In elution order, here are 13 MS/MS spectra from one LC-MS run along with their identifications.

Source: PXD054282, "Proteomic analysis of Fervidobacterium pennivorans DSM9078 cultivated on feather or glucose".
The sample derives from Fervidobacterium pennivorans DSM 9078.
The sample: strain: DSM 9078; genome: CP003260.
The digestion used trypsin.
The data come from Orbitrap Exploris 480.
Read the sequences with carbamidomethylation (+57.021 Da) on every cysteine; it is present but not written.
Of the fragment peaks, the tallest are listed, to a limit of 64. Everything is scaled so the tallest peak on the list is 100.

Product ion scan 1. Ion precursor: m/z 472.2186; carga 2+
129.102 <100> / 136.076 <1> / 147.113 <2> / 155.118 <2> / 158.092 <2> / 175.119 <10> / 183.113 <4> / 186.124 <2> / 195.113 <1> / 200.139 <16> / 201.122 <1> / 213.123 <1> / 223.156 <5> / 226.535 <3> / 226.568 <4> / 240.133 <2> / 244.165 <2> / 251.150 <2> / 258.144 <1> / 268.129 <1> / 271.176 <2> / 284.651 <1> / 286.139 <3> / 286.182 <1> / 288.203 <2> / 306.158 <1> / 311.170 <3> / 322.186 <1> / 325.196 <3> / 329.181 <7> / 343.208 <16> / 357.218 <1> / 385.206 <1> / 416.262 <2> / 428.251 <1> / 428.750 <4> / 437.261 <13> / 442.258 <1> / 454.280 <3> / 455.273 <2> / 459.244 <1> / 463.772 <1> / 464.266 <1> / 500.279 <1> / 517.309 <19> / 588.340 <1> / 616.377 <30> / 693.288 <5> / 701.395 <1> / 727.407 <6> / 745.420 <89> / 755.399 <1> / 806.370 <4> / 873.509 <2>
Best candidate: HIEEEMR
Match probability: 90%
Next best: none
Interpreted peaks:
175.119	y1
223.156	a2
693.288	y5
806.370	y6
158.092	y1-NH3
251.150	b2
306.158	y2

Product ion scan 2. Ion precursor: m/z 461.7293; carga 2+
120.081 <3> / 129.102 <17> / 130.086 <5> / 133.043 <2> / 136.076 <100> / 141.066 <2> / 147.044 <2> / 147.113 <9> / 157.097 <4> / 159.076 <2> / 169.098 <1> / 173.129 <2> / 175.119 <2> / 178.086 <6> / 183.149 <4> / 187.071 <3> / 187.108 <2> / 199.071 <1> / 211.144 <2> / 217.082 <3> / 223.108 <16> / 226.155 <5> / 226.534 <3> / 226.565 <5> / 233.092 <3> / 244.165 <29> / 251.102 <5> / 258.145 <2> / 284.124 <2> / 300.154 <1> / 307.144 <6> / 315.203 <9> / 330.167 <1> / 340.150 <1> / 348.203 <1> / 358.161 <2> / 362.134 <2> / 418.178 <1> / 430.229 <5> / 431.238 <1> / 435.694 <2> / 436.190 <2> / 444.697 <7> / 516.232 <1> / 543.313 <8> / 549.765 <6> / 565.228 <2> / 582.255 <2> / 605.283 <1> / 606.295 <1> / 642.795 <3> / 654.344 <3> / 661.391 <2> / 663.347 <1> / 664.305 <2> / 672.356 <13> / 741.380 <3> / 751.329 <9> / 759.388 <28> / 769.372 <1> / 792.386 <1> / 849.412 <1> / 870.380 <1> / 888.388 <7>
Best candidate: YSELDAPK
Match probability: 99%
Next best: none
Interpreted peaks:
136.076	Y immonium
244.165	y2
759.388	y7
129.102	y1-H2O
223.108	a2
672.356	y6
147.113	y1
315.203	y3
543.313	y5
430.229	y4
226.155	y2-H2O
251.102	b2
130.086	y1-NH3
217.082	int SE
233.092	b2-H2O
187.071	int DA
654.344	y6-H2O
741.380	y7-H2O
159.076	int DA-CO
362.134	b3-H2O
284.124	int DAP
358.161	int ELD
330.167	int SEL
169.098	int AP
300.154	int LDA
340.150	int ELD-H2O
199.071	int SE-H2O

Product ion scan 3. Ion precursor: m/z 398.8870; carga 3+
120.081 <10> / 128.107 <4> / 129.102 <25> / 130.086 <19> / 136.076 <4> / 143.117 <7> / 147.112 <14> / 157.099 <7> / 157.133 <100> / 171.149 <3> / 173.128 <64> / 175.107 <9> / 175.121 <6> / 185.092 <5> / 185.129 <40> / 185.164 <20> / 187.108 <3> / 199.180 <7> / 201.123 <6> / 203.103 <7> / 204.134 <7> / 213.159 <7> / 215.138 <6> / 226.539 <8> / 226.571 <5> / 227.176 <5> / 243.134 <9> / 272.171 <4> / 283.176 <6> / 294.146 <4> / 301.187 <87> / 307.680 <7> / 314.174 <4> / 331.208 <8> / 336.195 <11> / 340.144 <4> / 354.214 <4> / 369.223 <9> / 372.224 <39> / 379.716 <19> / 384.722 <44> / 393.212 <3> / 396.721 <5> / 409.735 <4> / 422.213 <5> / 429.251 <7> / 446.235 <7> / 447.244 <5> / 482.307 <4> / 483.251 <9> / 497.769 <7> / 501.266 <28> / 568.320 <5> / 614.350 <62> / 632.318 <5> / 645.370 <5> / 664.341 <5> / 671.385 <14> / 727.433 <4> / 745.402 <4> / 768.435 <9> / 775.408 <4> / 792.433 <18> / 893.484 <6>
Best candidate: SITTFDRINK
Match probability: 99%
Next best: none
Interpreted peaks:
173.128	a2
129.102	y1-H2O
130.086	y1-NH3
792.433	y6
147.112	y1
120.081	F immonium
497.769	y8^2
201.123	b2
893.484	y7
447.244	y7^2
645.370	y5
396.721	y6^2
775.408	y6-NH3
393.212	parent-NH3^3

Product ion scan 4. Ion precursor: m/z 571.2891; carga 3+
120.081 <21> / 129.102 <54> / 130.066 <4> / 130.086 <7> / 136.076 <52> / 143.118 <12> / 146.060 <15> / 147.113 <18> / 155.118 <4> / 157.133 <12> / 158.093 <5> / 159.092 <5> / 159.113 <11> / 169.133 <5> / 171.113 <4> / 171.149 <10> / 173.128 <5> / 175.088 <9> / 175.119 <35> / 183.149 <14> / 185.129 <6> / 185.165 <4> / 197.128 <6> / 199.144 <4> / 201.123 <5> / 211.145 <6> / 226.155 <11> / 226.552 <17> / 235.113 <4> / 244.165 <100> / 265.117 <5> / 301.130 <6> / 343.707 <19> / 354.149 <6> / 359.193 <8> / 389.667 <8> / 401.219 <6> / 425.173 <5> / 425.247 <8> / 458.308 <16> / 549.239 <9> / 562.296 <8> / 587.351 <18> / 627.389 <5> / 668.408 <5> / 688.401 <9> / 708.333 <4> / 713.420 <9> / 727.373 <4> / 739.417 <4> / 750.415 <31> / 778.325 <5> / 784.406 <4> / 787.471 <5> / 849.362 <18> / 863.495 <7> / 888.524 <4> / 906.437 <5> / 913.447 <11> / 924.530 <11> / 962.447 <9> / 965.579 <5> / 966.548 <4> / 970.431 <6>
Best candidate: YHPHGDAAIYEALVR
Match probability: 99%
Next best: none
Interpreted peaks:
136.076	Y immonium
175.119	y1
750.415	y6
849.362	b8
587.351	y5
458.308	y4
962.447	b9
549.239	int PHGDAA
389.667	b7^2
863.495	y7
301.130	b2
354.149	b6^2
158.093	y1-NH3
778.325	b7

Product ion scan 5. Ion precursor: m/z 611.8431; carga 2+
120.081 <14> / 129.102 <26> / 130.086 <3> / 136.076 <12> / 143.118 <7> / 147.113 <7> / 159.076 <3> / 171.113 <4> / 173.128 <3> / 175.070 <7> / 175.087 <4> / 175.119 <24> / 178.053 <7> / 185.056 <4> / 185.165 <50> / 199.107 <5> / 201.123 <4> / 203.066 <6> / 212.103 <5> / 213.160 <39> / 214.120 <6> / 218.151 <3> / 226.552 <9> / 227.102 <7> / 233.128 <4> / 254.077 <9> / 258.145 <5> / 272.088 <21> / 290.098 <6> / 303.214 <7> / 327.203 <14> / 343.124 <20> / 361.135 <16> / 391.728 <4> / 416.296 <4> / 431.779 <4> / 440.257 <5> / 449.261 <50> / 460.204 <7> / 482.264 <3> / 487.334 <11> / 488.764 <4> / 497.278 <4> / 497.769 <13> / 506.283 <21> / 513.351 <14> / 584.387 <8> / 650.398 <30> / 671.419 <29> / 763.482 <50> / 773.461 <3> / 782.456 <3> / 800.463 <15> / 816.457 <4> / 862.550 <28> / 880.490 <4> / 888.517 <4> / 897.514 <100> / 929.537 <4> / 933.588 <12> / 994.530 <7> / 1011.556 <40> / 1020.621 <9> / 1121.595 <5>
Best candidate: DSSAVLYALKR
Match probability: 99%
Next best: none
Interpreted peaks:
763.482	y6
650.398	y5
862.550	y7
175.119	y1
272.088	b3-H2O
343.124	b4-H2O
361.135	b4
933.588	y8
136.076	Y immonium
487.334	y4
1020.621	y9
175.070	a2
303.214	y2
460.204	b5
203.066	b2
290.098	b3
258.145	int SAV
185.056	b2-H2O
416.296	y3
431.779	y7^2

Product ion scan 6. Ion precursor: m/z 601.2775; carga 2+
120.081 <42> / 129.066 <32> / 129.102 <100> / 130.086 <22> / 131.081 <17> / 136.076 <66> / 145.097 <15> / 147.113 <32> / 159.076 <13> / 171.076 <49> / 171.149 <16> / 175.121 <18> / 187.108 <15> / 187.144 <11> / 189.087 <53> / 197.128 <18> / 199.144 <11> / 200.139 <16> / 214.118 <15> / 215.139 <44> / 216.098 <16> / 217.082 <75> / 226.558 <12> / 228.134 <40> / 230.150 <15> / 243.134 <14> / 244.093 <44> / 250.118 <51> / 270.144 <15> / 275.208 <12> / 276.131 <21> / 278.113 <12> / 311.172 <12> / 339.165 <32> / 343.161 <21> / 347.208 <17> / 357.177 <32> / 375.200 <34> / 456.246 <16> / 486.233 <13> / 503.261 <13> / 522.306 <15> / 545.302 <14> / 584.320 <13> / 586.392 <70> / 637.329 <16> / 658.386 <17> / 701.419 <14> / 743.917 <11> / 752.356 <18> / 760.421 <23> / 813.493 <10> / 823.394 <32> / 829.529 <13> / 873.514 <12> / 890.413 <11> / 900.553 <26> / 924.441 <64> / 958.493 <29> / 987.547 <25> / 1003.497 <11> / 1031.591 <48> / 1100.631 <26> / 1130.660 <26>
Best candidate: NYTADDFISR
Match probability: 99%
Next best: none
Interpreted peaks:
136.076	Y immonium
924.441	y8
250.118	a2
120.081	F immonium
823.394	y7
752.356	y6
175.121	y1
637.329	y5
522.306	y4
278.113	b2
Probably mixed in: TDVNELVMAKDPLTKK (3+), giving y1 147.113, b2 217.082, y2 275.208, y5 586.392, y6 701.419, y8 900.553, y9 1031.591, y10 1130.660

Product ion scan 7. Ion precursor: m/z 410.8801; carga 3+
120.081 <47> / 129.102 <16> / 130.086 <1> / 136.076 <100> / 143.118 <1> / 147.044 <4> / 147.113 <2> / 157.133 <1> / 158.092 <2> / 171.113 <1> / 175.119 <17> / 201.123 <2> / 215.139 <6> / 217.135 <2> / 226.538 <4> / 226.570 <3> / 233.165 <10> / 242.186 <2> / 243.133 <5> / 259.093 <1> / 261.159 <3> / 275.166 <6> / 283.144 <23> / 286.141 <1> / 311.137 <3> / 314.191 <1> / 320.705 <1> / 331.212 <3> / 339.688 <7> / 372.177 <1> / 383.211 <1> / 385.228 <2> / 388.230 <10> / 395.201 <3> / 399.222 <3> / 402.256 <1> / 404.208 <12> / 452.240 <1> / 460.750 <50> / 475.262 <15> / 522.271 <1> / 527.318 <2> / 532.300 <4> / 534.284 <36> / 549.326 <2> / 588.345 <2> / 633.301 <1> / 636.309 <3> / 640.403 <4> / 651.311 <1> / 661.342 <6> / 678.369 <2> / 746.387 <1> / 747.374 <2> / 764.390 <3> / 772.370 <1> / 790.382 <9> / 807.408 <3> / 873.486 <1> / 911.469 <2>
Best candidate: YFLEEFARR
Match probability: 99%
Next best: none
Interpreted peaks:
136.076	Y immonium
460.750	y7^2
120.081	F immonium
534.284	y8^2
283.144	a2
175.119	y1
404.208	y6^2
233.165	int FL-CO
790.382	y6-NH3
339.688	y5^2
661.342	y5-NH3
275.166	y4^2
215.139	int LE-CO
243.133	int LE
532.300	y4-NH3
807.408	y6
261.159	int FL
395.201	y6-H2O^2
311.137	b2
158.092	y1-NH3
678.369	y5
549.326	y4
385.228	y3-NH3
314.191	y2-NH3
402.256	y3
452.240	y7-NH3^2
259.093	int EE
372.177	int LEE
Probably mixed in: IKLGLDLSGGVR (3+), giving b2 242.186, y4 388.230, y5 475.262, y6 588.345, b6 640.403

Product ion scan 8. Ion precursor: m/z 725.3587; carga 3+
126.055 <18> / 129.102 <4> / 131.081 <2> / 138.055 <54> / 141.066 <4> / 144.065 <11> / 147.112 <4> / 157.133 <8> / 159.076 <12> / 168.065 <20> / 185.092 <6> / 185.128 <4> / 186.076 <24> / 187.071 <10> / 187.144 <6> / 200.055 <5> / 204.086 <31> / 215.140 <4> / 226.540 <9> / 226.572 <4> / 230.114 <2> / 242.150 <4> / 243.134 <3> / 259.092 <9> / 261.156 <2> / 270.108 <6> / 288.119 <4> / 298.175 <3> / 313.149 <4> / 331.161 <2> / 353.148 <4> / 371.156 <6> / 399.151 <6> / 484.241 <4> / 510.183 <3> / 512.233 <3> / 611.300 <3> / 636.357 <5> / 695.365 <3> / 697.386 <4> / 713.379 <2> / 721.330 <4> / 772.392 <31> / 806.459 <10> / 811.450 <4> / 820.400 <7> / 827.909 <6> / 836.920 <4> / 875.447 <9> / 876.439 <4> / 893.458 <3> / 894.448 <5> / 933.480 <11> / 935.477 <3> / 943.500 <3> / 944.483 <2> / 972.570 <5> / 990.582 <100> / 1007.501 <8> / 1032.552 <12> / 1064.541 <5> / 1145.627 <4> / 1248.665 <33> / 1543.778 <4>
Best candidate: GETTLEPGDEIVLVCREEK
Match probability: 99%
Next best: none
Interpreted peaks:
772.392	y13^2
159.076	a2
1032.552	y8
933.480	y7
187.071	b2
820.400	y6
827.909	y14-H2O^2
399.151	int EPGD
270.108	b3-H2O
371.156	b4-H2O
129.102	y1-H2O
721.330	y5
147.112	y1
1145.627	y9
876.439	b16-H2O^2
1543.778	y13
484.241	b5-H2O
836.920	y14^2
288.119	b3
893.458	y15^2
512.233	int PGDEI
935.477	y16-NH3^2
611.300	int PGDEIV
695.365	y11^2

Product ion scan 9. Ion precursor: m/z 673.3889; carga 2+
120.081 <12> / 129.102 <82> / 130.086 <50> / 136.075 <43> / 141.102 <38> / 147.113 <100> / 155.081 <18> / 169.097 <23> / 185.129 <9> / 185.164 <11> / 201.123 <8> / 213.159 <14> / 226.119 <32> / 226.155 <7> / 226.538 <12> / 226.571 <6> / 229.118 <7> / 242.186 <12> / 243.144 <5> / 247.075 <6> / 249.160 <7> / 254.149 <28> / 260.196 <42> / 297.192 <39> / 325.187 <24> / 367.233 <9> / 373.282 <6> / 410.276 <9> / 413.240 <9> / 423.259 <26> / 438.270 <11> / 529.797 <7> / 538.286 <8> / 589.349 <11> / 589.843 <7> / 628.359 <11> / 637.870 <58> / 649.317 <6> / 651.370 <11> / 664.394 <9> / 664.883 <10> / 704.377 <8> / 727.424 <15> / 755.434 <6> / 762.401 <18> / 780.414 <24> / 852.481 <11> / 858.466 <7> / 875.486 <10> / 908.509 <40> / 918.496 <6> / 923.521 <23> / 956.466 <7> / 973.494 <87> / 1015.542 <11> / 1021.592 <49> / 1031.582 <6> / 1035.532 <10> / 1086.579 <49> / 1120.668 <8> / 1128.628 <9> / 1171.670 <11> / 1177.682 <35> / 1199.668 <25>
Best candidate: RVIMQVMDILK
Match probability: 99%
Next best: none
Interpreted peaks:
147.113	y1
973.494	b8
129.102	y1-H2O
130.086	y1-NH3
1086.579	b9
260.196	y2
1199.668	b10
727.424	b6
242.186	y2-H2O
628.359	b5
1171.670	a10
858.466	b7
956.466	b8-NH3
373.282	y3

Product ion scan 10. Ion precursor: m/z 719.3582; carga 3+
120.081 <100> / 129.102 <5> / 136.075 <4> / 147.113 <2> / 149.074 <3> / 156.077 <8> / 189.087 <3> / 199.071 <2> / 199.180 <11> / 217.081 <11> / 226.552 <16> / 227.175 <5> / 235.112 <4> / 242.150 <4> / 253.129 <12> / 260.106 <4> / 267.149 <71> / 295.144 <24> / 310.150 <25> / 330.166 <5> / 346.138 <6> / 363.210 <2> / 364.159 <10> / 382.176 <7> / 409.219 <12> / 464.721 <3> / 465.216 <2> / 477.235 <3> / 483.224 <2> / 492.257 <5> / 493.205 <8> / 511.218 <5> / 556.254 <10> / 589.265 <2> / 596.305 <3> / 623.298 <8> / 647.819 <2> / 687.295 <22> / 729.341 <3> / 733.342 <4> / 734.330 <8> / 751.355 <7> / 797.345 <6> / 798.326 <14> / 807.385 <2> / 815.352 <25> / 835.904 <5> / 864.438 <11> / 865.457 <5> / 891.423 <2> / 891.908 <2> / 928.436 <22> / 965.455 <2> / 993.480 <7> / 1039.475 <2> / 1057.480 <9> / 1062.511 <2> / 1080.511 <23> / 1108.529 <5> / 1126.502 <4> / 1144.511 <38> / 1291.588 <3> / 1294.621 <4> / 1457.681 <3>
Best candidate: LIMQGGVYWDNSRIDNFK
Match probability: 90%
Next best: none
Interpreted peaks:
120.081	F immonium
199.180	a2
129.102	y1-H2O
835.904	y14^2
1108.529	y9
227.175	b2
136.075	Y immonium
1294.621	y10
1457.681	y11
729.341	y11^2
891.423	y15-NH3^2
147.113	y1
647.819	y10^2
965.455	y16^2
807.385	y13^2

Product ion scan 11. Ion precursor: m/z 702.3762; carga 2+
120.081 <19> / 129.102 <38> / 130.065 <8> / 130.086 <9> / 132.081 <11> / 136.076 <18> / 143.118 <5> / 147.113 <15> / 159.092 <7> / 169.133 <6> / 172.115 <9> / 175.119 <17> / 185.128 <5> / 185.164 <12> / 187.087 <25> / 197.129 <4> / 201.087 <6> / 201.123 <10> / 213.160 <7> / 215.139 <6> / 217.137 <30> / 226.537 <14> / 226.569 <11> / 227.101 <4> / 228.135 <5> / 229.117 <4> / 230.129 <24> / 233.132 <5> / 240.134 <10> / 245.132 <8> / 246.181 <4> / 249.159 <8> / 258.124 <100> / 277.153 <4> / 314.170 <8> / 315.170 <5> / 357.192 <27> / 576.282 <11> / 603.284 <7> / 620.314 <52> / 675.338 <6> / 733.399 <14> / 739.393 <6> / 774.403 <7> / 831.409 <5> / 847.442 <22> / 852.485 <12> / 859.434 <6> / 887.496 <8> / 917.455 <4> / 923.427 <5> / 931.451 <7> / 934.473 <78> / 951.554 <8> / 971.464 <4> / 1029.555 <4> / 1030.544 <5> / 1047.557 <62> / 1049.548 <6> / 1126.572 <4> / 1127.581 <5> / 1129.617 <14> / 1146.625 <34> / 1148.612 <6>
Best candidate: AWVISNLPYGQR
Match probability: 99%
Next best: none
Interpreted peaks:
258.124	b2
934.473	y8
1047.557	y9
620.314	y5
1146.625	y10
357.192	b3
230.129	a2
847.442	y7
136.076	Y immonium
175.119	y1
733.399	y6
185.164	int VI-CO
201.123	int IS
603.284	y5-NH3
213.160	int VI
159.092	W immonium
228.135	int NL
917.455	y8-NH3
1029.555	y9-H2O
Probably mixed in: IGVKPEDIVMVSIM[Oxidation]PCTAK (3+), giving y1 147.113, y5 576.282, b7 739.393, b8 852.485, y8 923.427, b9 951.554

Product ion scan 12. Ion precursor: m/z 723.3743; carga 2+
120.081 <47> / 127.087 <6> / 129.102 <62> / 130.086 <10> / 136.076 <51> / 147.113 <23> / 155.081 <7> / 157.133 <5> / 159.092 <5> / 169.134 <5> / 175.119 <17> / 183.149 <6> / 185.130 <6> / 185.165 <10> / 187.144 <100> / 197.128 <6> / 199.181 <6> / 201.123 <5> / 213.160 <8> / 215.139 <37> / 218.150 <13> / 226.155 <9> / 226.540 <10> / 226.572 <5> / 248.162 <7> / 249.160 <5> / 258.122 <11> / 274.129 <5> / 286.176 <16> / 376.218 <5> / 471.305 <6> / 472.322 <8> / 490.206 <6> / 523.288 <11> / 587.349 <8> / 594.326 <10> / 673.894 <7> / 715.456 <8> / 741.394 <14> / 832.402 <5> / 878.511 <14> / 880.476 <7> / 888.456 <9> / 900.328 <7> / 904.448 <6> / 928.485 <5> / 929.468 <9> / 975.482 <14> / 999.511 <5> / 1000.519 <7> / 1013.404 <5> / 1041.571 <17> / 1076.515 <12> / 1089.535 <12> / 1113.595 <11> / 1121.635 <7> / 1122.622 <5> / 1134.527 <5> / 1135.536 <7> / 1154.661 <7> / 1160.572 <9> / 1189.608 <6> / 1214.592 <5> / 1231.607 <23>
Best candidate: TIAANSFFAFQTK
Match probability: 99%
Next best: none
Interpreted peaks:
187.144	a2
129.102	y1-H2O
120.081	F immonium
215.139	b2
1231.607	y11
147.113	y1
286.176	b3
741.394	y6
975.482	y8
1089.535	y9
523.288	y4
594.326	y5
130.086	y1-NH3
888.456	y7
1160.572	y10
248.162	y2
185.130	int IA
197.128	b2-H2O
157.133	int IA-CO
1214.592	y11-NH3
376.218	y3

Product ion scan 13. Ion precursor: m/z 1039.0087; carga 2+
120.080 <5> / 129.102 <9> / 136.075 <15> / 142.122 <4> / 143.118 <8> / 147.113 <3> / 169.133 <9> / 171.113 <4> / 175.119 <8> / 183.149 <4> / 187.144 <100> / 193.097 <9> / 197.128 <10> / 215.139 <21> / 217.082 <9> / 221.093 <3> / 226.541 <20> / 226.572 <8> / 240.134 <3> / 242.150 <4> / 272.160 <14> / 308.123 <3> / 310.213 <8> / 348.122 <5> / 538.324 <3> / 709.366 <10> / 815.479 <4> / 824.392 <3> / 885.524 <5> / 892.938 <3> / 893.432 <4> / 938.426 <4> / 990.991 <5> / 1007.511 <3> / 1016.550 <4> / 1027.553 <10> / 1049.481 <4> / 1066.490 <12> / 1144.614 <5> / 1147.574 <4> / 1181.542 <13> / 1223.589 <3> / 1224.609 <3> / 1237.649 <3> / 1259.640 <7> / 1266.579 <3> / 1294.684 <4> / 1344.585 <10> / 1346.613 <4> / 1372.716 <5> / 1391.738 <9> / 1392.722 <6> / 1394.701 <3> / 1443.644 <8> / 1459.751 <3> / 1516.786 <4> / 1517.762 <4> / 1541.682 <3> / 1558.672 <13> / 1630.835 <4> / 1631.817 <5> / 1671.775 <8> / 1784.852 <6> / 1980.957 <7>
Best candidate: SEMVNGSLDQMANDLAILR
Match probability: 90%
Next best: none
Interpreted peaks:
217.082	b2
175.119	y1
1259.640	y11
885.524	y8
1144.614	y10
348.122	b3
1372.716	y12
1630.835	y15
1516.786	y14
1016.550	y9
1459.751	y13